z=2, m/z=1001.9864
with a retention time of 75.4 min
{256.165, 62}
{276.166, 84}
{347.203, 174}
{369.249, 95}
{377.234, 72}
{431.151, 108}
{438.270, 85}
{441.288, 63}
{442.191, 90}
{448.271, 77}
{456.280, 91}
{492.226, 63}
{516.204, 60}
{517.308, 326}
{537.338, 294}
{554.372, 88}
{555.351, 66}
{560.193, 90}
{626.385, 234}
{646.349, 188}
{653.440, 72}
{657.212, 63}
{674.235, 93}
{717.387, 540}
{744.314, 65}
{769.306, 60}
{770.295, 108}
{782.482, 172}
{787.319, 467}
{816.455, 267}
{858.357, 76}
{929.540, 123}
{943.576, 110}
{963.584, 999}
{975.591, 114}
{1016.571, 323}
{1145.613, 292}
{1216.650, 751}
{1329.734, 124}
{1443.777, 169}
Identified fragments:
- y2 +TR, 276.166
- y3 +A, 347.203
- y5 +GL, 517.308
- y6 +E, 646.349
- y7 +A, 717.387
- y8 +V, 816.455
- y9 +L, 929.540
- y10 +S, 1016.571
- y11 +E, 1145.613
- y12 +A, 1216.650
- y13 +I, 1329.734
- y14 +N, 1443.777
- b4, 431.151
- b5 +E, 560.193
- b6 +N, 674.235
- b7 +I, 787.319
- b8 +A, 858.357
- b6-NH3, 657.212
- b7-H2O, 769.306
- b7-NH3, 770.295
Sequence: [Carbamyl]-DTNGENIAESLVAEGLATR
Confidence in the match: 99%
Alternative assignments: -
Mods: carbamylation on the N-terminus | Explained intensity: 60% | Cleavages seen: 13 of 18 | Precursor neutral mass: 2001.958 Da

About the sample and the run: Species: Homo sapiens. Proteolysis: trypsin. Fragmentation type: HCD.